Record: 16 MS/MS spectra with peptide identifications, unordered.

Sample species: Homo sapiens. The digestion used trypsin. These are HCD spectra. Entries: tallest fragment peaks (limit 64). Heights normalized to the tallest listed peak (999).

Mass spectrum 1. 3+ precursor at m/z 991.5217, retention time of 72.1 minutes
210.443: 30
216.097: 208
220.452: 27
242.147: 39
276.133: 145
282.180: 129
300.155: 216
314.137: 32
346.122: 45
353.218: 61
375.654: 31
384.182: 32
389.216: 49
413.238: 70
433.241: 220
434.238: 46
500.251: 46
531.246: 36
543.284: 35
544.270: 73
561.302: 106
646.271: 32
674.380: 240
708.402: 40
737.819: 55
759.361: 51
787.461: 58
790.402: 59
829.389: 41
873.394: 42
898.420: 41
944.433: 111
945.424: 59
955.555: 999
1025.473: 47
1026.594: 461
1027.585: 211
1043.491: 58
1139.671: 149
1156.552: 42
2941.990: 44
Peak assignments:
433.241  y4+
561.302  y5+
674.380  y6+
787.461  y7+
955.555  y9+
1026.594  y10+
1139.671  y11+
300.155  b3+
413.238  b4+
829.389  b8+
944.433  b9+
1043.491  b10+
1156.552  b11+
543.284  y5-H2O+
544.270  y5-NH3+
1025.473  b10-H2O+
216.097  internal-SQ
242.147  internal-QL
276.133  internal-QF
282.180  internal-LAP
346.122  internal-SEE
353.218  internal-LAPA
389.216  internal-FQL
Top hit: AVELSEEADVLSVSQFQLAPAILQGQTK with an M+1 precursor
How sure: good
PTMs: none
Backbone bonds with an ion: 13 of 27
Organism: Homo sapiens

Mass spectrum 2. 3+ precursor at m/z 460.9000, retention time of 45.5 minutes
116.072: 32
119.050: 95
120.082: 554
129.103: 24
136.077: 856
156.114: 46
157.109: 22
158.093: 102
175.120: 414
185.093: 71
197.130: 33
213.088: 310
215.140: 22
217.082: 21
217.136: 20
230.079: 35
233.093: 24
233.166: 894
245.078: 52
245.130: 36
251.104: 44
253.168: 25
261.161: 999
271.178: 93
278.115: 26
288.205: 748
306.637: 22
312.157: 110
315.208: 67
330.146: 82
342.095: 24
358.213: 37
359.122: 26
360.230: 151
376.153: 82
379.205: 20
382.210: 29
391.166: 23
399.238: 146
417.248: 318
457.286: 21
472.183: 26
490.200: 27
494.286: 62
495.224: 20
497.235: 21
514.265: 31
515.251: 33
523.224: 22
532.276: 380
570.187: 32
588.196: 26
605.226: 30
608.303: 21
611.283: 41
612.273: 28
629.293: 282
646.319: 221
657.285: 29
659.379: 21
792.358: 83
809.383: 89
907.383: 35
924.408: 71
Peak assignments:
175.120  y1+
288.205  y2+
417.248  y3+
532.276  y4+
646.319  y5+
809.383  y6+
924.408  y7+
261.161  b2+
360.230  b3+
457.286  b4+
157.109  y1-H2O+
158.093  y1-NH3+
271.178  y2-NH3+
399.238  y3-H2O+
514.265  y4-H2O+
515.251  y4-NH3+
629.293  y5-NH3+
792.358  y6-NH3+
907.383  y7-NH3+
608.303  y10-H2O++
233.166  a2+
185.093  internal-PD-CO
197.130  internal-VP
213.088  internal-PD
217.082  internal-DE-CO
230.079  internal-ND
245.078  internal-DE
278.115  internal-YN
312.157  internal-VPD
359.122  internal-NDE
376.153  internal-PDY
490.200  internal-PDYN
605.226  internal-PDYND
120.082  Imm-F
136.077  Imm-Y
Top hit: FLVPDYNDEIR
How sure: firm
PTMs: none
Backbone bonds with an ion: 9 of 10
Organism: Homo sapiens

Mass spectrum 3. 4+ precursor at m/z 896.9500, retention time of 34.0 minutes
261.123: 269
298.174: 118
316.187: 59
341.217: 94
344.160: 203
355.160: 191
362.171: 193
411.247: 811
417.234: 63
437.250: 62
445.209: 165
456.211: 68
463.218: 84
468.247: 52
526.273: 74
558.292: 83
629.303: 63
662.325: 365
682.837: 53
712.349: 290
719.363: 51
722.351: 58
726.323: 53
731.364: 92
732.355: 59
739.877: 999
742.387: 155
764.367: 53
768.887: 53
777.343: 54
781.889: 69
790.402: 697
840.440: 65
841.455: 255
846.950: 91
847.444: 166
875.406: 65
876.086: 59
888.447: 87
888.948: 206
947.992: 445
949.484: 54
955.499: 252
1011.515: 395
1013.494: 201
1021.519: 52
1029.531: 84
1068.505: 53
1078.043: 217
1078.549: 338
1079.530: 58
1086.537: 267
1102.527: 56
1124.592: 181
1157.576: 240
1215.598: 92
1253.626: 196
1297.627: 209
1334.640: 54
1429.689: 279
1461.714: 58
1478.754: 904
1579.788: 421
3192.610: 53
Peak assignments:
411.247  y3+
526.273  y4+
712.349  y5+
840.440  y6+
1011.515  y8+
1124.592  y9+
1253.626  y10+
1478.754  y12+
739.877  y12++
1579.788  y13+
790.402  y13++
846.950  y14++
947.992  y16++
1029.531  y17++
1078.043  y18++
341.217  b3+
742.387  b6+
841.455  b7+
955.499  b8+
1086.537  b9+
1157.576  b10+
1429.689  b13+
682.837  y11-NH3++
1461.714  y12-NH3+
731.364  y12-NH3++
781.889  y13-NH3++
888.948  y15-NH3++
1297.627  b12-H2O+
261.123  internal-PY
298.174  internal-TTI-H2O
316.187  internal-TTI
344.160  internal-PYT-H2O
355.160  internal-PQE
362.171  internal-PYT
417.234  internal-TTIT
456.211  internal-TPQE
463.218  internal-PYTT
468.247  internal-PQEI
1078.549  y18++ 13C
Top hit: IVQTYHVNMAGTNPYTTITPQEINGKWDHVR with an M+1 precursor
How sure: good
PTMs: none
Backbone bonds with an ion: 19 of 30
Organism: Homo sapiens

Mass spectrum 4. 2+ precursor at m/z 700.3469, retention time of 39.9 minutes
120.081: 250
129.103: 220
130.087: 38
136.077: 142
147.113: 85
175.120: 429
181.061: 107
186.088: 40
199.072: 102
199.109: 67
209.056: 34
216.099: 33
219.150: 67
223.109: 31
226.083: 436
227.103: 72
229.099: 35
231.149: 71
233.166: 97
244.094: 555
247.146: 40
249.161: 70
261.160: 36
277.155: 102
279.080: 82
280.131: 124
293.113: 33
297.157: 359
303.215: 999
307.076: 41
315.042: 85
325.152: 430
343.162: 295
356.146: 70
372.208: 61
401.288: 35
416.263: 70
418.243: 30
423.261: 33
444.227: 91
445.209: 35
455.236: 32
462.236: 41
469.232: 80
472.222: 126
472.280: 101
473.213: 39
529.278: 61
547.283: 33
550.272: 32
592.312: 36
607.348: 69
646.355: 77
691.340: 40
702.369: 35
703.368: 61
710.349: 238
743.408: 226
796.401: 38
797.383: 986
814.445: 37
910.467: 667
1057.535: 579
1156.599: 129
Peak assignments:
175.120  y1+
303.215  y2+
418.243  y3+
547.283  y4+
710.349  y5+
797.383  y6+
910.467  y7+
1057.535  y8+
1156.599  y9+
244.094  b2+
343.162  b3+
529.278  y4-H2O+
226.083  b2-H2O+
325.152  b3-H2O+
472.222  b4-H2O+
216.099  a2+
691.340  precursor-H2O++
219.150  internal-VF-CO
233.166  internal-FL-CO
247.146  internal-VF
261.160  internal-FL
293.113  internal-YQ[+0.9840]
120.081  Imm-F
136.077  Imm-Y
Top hit: ENVFLSYQ[+0.9840]DKR
How sure: firm
PTMs: deamidation on Q8
Backbone bonds with an ion: 9 of 10
Organism: Homo sapiens

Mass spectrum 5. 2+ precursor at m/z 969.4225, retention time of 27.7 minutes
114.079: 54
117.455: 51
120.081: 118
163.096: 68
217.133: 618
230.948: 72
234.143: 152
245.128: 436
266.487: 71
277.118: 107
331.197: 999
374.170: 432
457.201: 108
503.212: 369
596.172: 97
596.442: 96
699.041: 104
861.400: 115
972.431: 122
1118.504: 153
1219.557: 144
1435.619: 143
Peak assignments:
234.143  y2+
331.197  y3+
861.400  y8+
1118.504  y10+
1219.557  y11+
1435.619  y13+
245.128  b2+
374.170  b3+
503.212  b4+
972.431  y9-NH3+
217.133  a2+
277.118  internal-FE
120.081  Imm-F
Top hit: PFEESETEQNNSSQPSK
How sure: firm
PTMs: none
Backbone bonds with an ion: 8 of 16
Organism: Homo sapiens

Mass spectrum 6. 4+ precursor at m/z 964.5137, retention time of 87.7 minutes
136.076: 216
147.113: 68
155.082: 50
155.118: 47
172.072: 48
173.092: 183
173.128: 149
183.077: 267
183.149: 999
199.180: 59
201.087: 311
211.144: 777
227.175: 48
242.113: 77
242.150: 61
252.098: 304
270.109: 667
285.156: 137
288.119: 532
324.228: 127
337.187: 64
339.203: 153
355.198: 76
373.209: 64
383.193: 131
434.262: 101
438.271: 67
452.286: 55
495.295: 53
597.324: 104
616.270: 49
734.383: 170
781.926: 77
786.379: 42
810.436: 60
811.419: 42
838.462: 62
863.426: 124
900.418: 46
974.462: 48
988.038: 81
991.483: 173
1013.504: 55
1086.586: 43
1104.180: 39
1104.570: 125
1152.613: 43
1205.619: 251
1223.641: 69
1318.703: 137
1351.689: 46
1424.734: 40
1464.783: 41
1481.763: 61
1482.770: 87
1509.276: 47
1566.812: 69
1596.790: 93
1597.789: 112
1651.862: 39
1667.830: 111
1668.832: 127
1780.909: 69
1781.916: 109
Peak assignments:
147.113  y1+
434.262  y4+
597.324  y5+
734.383  y6+
863.426  y7+
991.483  y8+
1104.570  y9+
1205.619  y10+
1318.703  y11+
1481.763  y12+
1596.790  y13+
1667.830  y14+
1780.909  y15+
1509.276  y26++
201.087  b2+
288.119  b3+
838.462  b8+
974.462  y8-NH3+
183.077  b2-H2O+
270.109  b3-H2O+
383.193  b4-H2O+
173.092  a2+
172.072  internal-NG
183.149  internal-IP-CO
199.180  internal-II-CO
211.144  internal-IP
227.175  internal-II
242.150  internal-IQ
285.156  internal-ING
324.228  internal-IPI
339.203  internal-PIQ
438.271  internal-PIIN
452.286  internal-PIQI
495.295  internal-PIING
136.076  Imm-Y
1482.770  y12+ 13C
1597.789  y13+ 13C
1668.832  y14+ 13C
1781.916  y15+ 13C
Top hit: EASIPIINGLSDLYHPIQILADYLTLQEHYSSLK
How sure: good
PTMs: none
Backbone bonds with an ion: 16 of 33
Organism: Homo sapiens

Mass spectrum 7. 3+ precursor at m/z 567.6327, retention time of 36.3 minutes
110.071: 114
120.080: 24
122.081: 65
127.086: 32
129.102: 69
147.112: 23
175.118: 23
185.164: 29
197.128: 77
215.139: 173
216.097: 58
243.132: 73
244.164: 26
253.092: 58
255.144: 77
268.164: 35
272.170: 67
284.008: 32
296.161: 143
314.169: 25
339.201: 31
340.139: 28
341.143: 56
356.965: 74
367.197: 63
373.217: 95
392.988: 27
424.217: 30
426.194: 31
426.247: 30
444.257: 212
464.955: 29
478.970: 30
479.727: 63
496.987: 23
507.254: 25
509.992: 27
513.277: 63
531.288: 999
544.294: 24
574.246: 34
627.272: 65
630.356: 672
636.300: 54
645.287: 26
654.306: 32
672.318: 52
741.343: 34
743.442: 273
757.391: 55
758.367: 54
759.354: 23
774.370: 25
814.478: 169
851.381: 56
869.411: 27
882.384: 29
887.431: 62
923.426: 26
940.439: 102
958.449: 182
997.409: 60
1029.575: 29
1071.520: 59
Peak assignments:
175.118  y1+
272.170  y2+
373.217  y3+
444.257  y4+
531.288  y5+
630.356  y6+
743.442  y7+
814.478  y8+
1029.575  y10+
243.132  b2+
314.169  b3+
672.318  b7+
759.354  b8+
958.449  b10+
1071.520  b11+
255.144  y2-NH3+
426.247  y4-H2O+
513.277  y5-H2O+
296.161  b3-H2O+
367.197  b4-H2O+
424.217  b5-H2O+
654.306  b7-H2O+
741.343  b8-H2O+
869.411  b9-H2O+
940.439  b10-H2O+
215.139  a2+
216.097  internal-SQ
Top hit: ELAAGTESQALVSATPR
How sure: firm
PTMs: none
Backbone bonds with an ion: 12 of 16
Organism: Homo sapiens

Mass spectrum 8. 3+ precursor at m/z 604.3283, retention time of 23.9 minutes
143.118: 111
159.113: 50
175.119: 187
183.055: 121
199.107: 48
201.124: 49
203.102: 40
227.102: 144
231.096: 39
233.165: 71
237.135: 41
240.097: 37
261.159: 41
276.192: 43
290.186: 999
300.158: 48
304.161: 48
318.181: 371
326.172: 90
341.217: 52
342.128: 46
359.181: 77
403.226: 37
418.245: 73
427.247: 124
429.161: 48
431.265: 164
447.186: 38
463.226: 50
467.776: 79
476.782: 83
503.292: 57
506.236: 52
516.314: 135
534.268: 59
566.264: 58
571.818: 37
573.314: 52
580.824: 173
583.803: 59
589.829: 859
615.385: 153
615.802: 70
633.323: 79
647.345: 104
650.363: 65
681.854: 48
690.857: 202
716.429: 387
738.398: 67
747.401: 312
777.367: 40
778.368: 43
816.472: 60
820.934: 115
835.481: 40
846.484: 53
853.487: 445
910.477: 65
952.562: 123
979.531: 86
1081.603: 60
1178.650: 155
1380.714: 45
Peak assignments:
175.119  y1+
304.161  y2+
403.226  y3+
516.314  y4+
615.385  y5+
716.429  y6+
853.487  y7+
427.247  y7++
952.562  y8+
476.782  y8++
835.481  y7-H2O+
418.245  y7-H2O++
467.776  y8-H2O++
580.824  y10-NH3++
681.854  y12-NH3++
738.398  y13-NH3++
Top hit: [+43.0058]-KFLSDPQVHTVLVER
How sure: good
PTMs: carbamylation on the N-terminus
Backbone bonds with an ion: 8 of 14
Organism: Homo sapiens

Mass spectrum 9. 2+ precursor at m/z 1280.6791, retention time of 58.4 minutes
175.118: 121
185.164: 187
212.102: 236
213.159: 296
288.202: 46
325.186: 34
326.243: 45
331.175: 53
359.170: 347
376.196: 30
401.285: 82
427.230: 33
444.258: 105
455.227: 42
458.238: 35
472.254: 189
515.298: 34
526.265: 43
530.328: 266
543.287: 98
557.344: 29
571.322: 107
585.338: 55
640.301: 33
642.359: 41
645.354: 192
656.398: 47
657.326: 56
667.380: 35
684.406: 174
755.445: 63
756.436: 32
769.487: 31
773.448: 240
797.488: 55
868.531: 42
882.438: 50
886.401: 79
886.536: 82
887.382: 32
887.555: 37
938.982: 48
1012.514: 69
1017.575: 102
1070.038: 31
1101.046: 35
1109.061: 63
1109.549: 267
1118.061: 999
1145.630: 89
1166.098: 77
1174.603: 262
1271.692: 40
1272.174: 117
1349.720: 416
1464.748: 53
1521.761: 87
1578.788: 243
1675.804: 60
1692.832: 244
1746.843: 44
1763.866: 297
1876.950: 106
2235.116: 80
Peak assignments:
175.118  y1+
288.202  y2+
401.285  y3+
530.328  y4+
645.354  y5+
773.448  y6+
886.536  y7+
1017.575  y8+
1145.630  y9+
1349.720  y11+
1464.748  y12+
1521.761  y13+
1578.788  y14+
1692.832  y15+
1763.866  y16+
882.438  y16++
1876.950  y17+
938.982  y17++
1012.514  y18++
2235.116  y20+
1118.061  y20++
1174.603  y21++
213.159  b2+
326.243  b3+
684.406  b6+
797.488  b7+
868.531  b8+
755.445  y6-H2O+
1675.804  y15-NH3+
1746.843  y16-NH3+
1109.061  y20-H2O++
1109.549  y20-NH3++
1166.098  y21-NH3++
667.380  b6-NH3+
185.164  a2+
1272.174  precursor-NH3++
212.102  internal-PN
325.186  internal-LPN
359.170  internal-PNF
472.254  internal-LPNF
543.287  internal-PNFLA
Top hit: VILPNFLANGGDGFQMIKDELLR
How sure: firm
PTMs: none
Backbone bonds with an ion: 19 of 22
Organism: Homo sapiens

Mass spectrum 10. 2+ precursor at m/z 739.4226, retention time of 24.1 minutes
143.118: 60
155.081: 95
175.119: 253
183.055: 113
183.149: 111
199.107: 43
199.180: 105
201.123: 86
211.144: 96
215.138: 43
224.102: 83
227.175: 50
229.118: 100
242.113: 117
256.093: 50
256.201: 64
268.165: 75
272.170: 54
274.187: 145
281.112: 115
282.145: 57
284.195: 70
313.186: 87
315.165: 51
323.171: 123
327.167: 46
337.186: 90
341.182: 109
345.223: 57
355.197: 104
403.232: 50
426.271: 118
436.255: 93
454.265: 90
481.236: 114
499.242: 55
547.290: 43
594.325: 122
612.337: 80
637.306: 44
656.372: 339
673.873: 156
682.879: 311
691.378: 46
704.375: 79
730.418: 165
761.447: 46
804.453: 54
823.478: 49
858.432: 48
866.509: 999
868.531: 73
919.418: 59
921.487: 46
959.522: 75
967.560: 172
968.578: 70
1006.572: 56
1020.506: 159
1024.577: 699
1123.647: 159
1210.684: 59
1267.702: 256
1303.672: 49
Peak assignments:
175.119  y1+
274.187  y2+
403.232  y3+
656.372  y6+
866.509  y8+
967.560  y9+
1024.577  y10+
1123.647  y11+
1210.684  y12+
1267.702  y13+
682.879  y14++
211.144  b2+
268.165  b3+
355.197  b4+
454.265  b5+
612.337  b7+
1006.572  y10-H2O+
673.873  y14-H2O++
337.186  b4-H2O+
436.255  b5-H2O+
594.325  b7-H2O+
691.378  b8-H2O+
804.453  b9-H2O+
183.149  a2+
426.271  a5+
730.418  precursor-H2O++
155.081  internal-PG
199.107  internal-TP
201.123  internal-VQ[+0.9840]-CO
224.102  internal-PGS-H2O
229.118  internal-VQ[+0.9840]
242.113  internal-PGS
341.182  internal-PGSV
Top hit: LPGSVGTPLPGVQ[+0.9840]VR
How sure: firm
PTMs: deamidation on Q13
Backbone bonds with an ion: 11 of 14
Organism: Homo sapiens

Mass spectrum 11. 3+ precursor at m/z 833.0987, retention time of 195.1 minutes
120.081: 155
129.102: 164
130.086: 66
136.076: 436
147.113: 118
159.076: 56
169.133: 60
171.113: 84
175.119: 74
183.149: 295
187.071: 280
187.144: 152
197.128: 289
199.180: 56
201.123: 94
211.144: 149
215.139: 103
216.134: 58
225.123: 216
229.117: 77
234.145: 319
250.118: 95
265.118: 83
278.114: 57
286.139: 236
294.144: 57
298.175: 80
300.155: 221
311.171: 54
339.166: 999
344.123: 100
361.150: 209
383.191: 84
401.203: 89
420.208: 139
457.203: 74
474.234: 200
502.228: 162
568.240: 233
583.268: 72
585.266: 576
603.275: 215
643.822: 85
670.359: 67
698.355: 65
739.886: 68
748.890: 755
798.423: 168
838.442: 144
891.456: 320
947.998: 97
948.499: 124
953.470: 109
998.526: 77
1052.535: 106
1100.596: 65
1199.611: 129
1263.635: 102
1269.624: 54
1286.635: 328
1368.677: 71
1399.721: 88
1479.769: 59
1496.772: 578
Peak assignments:
147.113  y1+
234.145  y2+
420.208  y4+
583.268  y5+
838.442  y7+
953.470  y8+
1052.535  y9+
1199.611  y10+
1286.635  y11+
643.822  y11++
1399.721  y12+
1496.772  y13+
748.890  y13++
798.423  y14++
891.456  y16++
947.998  y17++
998.526  y18++
225.123  b2+
339.166  b3+
502.228  b4+
603.275  b5+
129.102  y1-H2O+
130.086  y1-NH3+
216.134  y2-H2O+
739.886  y13-H2O++
585.266  b5-H2O+
698.355  b6-H2O+
197.128  a2+
311.171  a3+
474.234  a4+
159.076  internal-GE-CO
171.113  internal-IG
183.149  internal-PI-CO
187.071  internal-GE
187.144  internal-TI-CO
201.123  internal-IS
211.144  internal-PI
215.139  internal-TI
229.117  internal-EV
250.118  internal-NY-CO
265.118  internal-YT
278.114  internal-NY
286.139  internal-GEV
298.175  internal-PIS
300.155  internal-IGE
383.191  internal-GEVP
401.203  internal-TIGE
120.081  Imm-F
136.076  Imm-Y
948.499  y17++ 13C
Top hit: [-17.0265]-QLNYTIGEVPISFVDRVYGESK
How sure: firm
PTMs: cyclisation to pyroglutamate on the N-terminus
Backbone bonds with an ion: 17 of 21
Organism: Homo sapiens

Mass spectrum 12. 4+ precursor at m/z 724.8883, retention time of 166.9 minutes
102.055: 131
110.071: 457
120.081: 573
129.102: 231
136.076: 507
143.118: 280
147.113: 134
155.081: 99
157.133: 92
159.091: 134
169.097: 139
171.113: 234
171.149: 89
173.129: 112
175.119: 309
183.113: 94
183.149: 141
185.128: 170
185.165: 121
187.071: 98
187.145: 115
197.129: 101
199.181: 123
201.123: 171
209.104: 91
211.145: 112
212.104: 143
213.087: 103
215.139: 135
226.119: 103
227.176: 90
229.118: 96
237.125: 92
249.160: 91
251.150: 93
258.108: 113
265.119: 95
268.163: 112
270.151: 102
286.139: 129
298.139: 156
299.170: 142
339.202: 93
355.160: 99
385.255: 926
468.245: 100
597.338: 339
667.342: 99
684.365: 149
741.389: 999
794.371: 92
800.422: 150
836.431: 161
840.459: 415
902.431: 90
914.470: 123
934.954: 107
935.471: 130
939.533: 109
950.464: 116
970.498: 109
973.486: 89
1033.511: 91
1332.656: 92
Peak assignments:
175.119  y1+
385.255  y3+
597.338  y5+
299.170  y5++
684.365  y6+
741.389  y7+
840.459  y8+
939.533  y9+
171.113  b2+
268.163  b3+
339.202  b4+
468.245  b5+
800.422  b16++
667.342  y6-NH3+
970.498  b20-H2O++
143.118  a2+
155.081  internal-GP
157.133  internal-AL-CO
169.097  internal-PA
183.149  internal-PI-CO
185.128  internal-AL
201.123  internal-EV-CO
211.145  internal-PI
213.087  internal-PD
226.119  internal-GPA
229.118  internal-EV
298.139  internal-PAE
355.160  internal-GPAE
102.055  Imm-E
110.071  Imm-H
Top hit: IGPAEVESALVEHPAVAESAVVGSPDPIR
How sure: good
PTMs: none
Backbone bonds with an ion: 12 of 28
Organism: Homo sapiens

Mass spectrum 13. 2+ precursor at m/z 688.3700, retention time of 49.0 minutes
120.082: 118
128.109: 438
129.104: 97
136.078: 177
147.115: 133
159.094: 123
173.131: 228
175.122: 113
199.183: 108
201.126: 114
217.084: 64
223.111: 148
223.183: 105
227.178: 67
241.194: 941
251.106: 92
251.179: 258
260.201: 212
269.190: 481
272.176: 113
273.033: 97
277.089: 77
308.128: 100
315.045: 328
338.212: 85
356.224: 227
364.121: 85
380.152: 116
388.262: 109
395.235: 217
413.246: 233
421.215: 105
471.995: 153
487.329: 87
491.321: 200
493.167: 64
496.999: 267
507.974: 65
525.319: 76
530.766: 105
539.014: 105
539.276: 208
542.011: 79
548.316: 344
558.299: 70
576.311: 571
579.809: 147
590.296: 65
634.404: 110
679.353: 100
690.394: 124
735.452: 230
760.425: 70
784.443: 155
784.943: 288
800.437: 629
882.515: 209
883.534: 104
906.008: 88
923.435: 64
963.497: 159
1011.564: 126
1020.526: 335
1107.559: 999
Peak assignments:
175.122  y1+
590.296  y5+
800.437  y7+
963.497  y8+
1020.526  y9+
1107.559  y10+
269.190  b2+
356.224  b3+
413.246  b4+
576.311  b5+
251.179  b2-H2O+
338.212  b3-H2O+
395.235  b4-H2O+
558.299  b5-H2O+
128.109  a1+
241.194  a2+
548.316  a5+
173.131  internal-LS-CO
201.126  internal-LS
308.128  internal-SGY
421.215  internal-LSGY
136.078  Imm-Y
Top hit: [+42.0106]-LLSGYLPANTER
How sure: firm
PTMs: acetylation on the N-terminus
Backbone bonds with an ion: 6 of 11
Organism: Homo sapiens

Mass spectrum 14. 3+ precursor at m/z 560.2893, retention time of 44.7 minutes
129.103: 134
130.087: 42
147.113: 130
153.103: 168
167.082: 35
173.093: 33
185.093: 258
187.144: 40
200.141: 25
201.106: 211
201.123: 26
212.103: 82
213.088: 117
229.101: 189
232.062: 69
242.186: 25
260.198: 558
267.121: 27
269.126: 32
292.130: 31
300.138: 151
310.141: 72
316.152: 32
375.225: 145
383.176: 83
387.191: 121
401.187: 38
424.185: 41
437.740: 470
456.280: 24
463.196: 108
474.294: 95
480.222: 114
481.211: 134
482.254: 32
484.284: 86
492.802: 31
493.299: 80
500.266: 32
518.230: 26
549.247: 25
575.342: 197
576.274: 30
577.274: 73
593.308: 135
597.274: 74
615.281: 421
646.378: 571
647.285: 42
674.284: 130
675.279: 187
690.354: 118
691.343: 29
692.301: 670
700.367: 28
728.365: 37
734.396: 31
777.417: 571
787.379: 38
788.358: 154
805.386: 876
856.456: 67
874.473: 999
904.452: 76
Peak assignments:
147.113  y1+
260.198  y2+
375.225  y3+
474.294  y4+
575.342  y5+
646.378  y6+
777.417  y7+
874.473  y8+
437.740  y8++
213.088  b2+
310.141  b3+
424.185  b4+
481.211  b5+
692.301  b7+
805.386  b8+
129.103  y1-H2O+
130.087  y1-NH3+
242.186  y2-H2O+
456.280  y4-H2O+
856.456  y8-H2O+
292.130  b3-H2O+
463.196  b5-H2O+
675.279  b7-NH3+
787.379  b8-H2O+
788.358  b8-NH3+
185.093  a2+
173.093  internal-AT
201.106  internal-PM-CO
201.123  internal-TV
212.103  internal-PN
229.101  internal-PM
269.126  internal-PNG
300.138  internal-PMA
316.152  internal-TVD
387.191  internal-ATVD
401.187  internal-PMAT
480.222  internal-PNGPN
577.274  internal-PPNGPN
593.308  internal-PNGPNL
615.281  internal-PMATVD
Top hit: DPPNGPNLPMATVDIK
How sure: firm
PTMs: none
Backbone bonds with an ion: 13 of 15
Organism: Homo sapiens

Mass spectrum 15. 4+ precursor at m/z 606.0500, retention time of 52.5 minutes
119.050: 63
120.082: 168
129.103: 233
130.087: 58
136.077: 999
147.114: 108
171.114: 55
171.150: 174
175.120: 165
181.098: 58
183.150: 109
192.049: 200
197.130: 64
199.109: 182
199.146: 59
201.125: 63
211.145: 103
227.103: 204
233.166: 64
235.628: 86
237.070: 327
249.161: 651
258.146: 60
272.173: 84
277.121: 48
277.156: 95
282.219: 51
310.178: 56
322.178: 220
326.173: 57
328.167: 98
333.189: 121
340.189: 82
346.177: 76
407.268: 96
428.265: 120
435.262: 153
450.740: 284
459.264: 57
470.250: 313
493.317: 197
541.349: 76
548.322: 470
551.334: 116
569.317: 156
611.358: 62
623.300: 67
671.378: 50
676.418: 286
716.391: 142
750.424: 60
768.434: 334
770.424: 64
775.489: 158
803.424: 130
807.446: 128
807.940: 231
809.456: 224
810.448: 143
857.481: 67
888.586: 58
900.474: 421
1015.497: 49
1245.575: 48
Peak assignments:
175.120  y1+
333.189  y3+
470.250  y4+
235.628  y4++
569.317  y5+
716.391  y6+
803.424  y7+
900.474  y8+
450.740  y8++
1015.497  y9+
277.156  b2+
249.161  a2+
322.178  internal-LPE-H2O
326.173  internal-LDP
340.189  internal-LPE
120.082  Imm-F
136.077  Imm-Y
Top hit: YLPELM[+15.9949]AEKDSLDPSFVHASR
How sure: good
PTMs: oxidation on M6
Backbone bonds with an ion: 9 of 20
Organism: Homo sapiens

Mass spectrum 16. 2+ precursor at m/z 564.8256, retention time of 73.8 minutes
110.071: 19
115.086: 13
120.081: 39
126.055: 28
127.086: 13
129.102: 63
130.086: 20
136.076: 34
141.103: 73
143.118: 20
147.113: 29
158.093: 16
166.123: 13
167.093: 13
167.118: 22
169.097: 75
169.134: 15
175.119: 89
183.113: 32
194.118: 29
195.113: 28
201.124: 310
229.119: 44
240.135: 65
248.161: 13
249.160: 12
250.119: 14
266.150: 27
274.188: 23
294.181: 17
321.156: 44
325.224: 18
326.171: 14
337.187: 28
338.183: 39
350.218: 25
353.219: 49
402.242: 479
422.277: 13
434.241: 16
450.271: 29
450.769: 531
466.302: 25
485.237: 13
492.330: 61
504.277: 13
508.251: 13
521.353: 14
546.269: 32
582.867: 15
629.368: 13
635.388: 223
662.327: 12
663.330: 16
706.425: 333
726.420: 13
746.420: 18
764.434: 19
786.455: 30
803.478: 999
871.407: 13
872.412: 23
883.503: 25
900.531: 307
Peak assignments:
175.119  y1+
338.183  y2+
635.388  y5+
706.425  y6+
803.478  y7+
402.242  y7++
900.531  y8+
450.769  y8++
229.119  b2+
326.171  b3+
158.093  y1-NH3+
321.156  y2-NH3+
434.241  y3-NH3+
786.455  y7-NH3+
883.503  y8-NH3+
201.124  a2+
141.103  internal-PA-CO
167.118  internal-PP-CO
169.097  internal-PA
195.113  internal-PP
240.135  internal-PAA
266.150  internal-PPA
337.187  internal-PPAA
353.219  internal-PAAL
450.271  internal-PPAAL
466.302  internal-PAALL
629.368  internal-PAALLY
136.076  Imm-Y
Top hit: DLPPAALLYR
How sure: firm
PTMs: none
Backbone bonds with an ion: 6 of 9
Organism: Homo sapiens